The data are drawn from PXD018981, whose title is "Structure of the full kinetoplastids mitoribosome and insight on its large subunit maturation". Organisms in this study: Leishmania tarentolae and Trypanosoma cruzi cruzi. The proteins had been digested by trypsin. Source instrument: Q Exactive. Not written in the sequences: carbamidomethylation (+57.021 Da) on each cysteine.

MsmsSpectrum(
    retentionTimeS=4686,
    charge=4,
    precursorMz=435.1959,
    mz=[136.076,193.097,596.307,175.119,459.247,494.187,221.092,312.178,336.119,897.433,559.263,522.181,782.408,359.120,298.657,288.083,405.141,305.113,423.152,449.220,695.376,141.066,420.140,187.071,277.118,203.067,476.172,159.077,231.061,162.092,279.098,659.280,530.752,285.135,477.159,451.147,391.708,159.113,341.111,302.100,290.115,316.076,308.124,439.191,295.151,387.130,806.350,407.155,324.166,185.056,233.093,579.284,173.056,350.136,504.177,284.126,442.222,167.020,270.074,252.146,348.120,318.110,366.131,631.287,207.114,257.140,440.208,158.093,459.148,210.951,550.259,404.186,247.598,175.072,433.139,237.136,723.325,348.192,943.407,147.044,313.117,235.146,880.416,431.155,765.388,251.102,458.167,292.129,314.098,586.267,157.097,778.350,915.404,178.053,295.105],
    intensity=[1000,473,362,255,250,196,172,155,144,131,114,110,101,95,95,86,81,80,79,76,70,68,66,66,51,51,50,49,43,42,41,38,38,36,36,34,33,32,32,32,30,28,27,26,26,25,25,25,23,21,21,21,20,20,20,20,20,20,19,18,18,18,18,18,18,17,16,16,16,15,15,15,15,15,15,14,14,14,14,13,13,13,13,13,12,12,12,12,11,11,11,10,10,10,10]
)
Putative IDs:
  ADDGYVGYDSVHFHR - very strong
Mods: none | Chemical formula: C77H104N22O25 | Theoretical neutral mass: 1736.7543 Da | Precursor mass error: +0.1 ppm | Share of listed intensity explained: 80% | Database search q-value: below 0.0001 | From protein: Uncharacterized protein (LtaPh_2211700, A0A640KGL0) | Location: 131-145 | Precursor neutral mass: 1736.754 Da | Order taken from the database: A1-D2
Annotated peaks: 175.119: y1 | 312.178: y2 | 459.247: y3 | 596.307: y4 | 298.657: y4^2 | 695.376: y5 | 348.192: y5^2 | 782.408: y6 | 391.708: y6^2 | 897.433: y7 | 449.220: y7^2 | 530.752: y8^2 | 559.263: y9^2 | 187.071: b2 | 302.100: b3 | 359.120: b4 | 522.181: b5 | 158.093: y1-NH3 | 295.151: y2-NH3 | 442.222: y3-NH3 | 579.284: y4-NH3 | 550.259: y9-H2O^2 | 341.111: b4-H2O | 504.177: b5-H2O | 159.077: a2 | 494.187: a5 | 157.097: int VG | 173.056: int DG | 175.072: int DS-CO | 185.056: int DS-H2O | 193.097: int GY-CO | 203.067: int DS | 221.092: int GY | 231.061: int DD | 237.136: int VH | 251.102: int YD-CO | 257.140: int HF-CO | 279.098: int YD | 285.135: int HF | 288.083: int DDG | 324.166: int SVH | 336.119: int DGY | 348.120: int YDS-H2O | 366.131: int YDS | 423.152: int GYDS | 439.191: int DSVH | 451.147: int DDGY | 136.076: imm Y